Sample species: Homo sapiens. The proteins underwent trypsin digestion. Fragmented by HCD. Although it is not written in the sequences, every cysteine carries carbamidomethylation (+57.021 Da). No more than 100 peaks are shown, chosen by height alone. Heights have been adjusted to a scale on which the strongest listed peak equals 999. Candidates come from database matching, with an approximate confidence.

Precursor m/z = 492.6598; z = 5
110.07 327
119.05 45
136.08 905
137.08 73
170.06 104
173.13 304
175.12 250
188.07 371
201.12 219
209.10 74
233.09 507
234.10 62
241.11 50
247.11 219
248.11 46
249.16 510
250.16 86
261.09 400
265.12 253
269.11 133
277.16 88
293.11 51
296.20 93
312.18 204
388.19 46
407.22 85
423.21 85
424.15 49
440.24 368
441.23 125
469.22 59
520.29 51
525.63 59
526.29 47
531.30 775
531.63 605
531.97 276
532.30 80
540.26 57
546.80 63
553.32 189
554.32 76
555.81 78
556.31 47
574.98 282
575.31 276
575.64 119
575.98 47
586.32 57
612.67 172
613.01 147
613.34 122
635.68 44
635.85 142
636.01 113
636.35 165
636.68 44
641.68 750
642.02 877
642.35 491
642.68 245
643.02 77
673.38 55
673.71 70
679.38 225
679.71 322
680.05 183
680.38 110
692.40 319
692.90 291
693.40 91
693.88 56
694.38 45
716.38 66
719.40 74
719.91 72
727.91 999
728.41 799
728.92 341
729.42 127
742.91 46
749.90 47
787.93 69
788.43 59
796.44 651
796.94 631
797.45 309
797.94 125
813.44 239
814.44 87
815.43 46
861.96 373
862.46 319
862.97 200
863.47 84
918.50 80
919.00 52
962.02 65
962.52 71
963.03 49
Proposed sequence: MEYLSLMHAIVRTTPYLQHR
Probability correct: 99%
Alternatives: none in contention
Modifications: none
Formula: C110H175N31O29S2
Calculated mass: 2458.2613 Da
Neutral mass: 2458.263 Da
Marked peaks: 175.12 [y1], 312.18 [y2], 440.24 [y3], 553.32 [y4], 716.38 [y5], 813.44 [y6], 407.22 [y6(2+)], 586.32 [y9(2+)], 635.85 [y10(2+)], 692.40 [y11(2+)], 727.91 [y12(2+)], 796.44 [y13(2+)], 531.30 [y13(3+)], 861.96 [y14(2+)], 574.98 [y14(3+)], 918.50 [y15(2+)], 612.67 [y15(3+)], 962.02 [y16(2+)], 641.68 [y16(3+)], 679.38 [y17(3+)], 261.09 [b2], 424.15 [b3], 423.21 [y3-NH3], 719.40 [y12-NH3(2+)], 787.93 [y13-NH3(2+)], 233.09 [a2], 173.13 [LS-CO internal], 201.12 [LS internal], 209.10 [HA internal], 241.11 [MH-CO internal], 249.16 [YL-CO internal], 265.12 [EY-CO internal], 269.11 [MH internal], 277.16 [YL internal], 293.11 [EY internal], 469.22 [SLMH internal], 110.07 [immonium H], 136.08 [immonium Y], 137.08 [immonium Y iso1], 234.10 [a2 iso1], 250.16 [YL-CO internal iso1], 531.63 [y13(3+) iso1], 531.97 [y13(3+) iso2], 532.30 [y13(3+) iso3], 554.32 [y4 iso1], 575.31 [y14(3+) iso1], 575.64 [y14(3+) iso2], 575.98 [y14(3+) iso3], 613.01 [y15(3+) iso1], 613.34 [y15(3+) iso2], 636.35 [y10(2+) iso1], 642.02 [y16(3+) iso1], 642.35 [y16(3+) iso2], 642.68 [y16(3+) iso3], 679.71 [y17(3+) iso1], 680.05 [y17(3+) iso2], 680.38 [y17(3+) iso3], 692.90 [y11(2+) iso1], 693.40 [y11(2+) iso2], 719.91 [y12-NH3(2+) iso1], 728.41 [y12(2+) iso1], 728.92 [y12(2+) iso2], 729.42 [y12(2+) iso3], 788.43 [y13-NH3(2+) iso1], 796.94 [y13(2+) iso1], 797.45 [y13(2+) iso2], 797.94 [y13(2+) iso3], 814.44 [y6 iso1], 862.46 [y14(2+) iso1], 862.97 [y14(2+) iso2], 863.47 [y14(2+) iso3], 962.52 [y16(2+) iso1], 963.03 [y16(2+) iso2]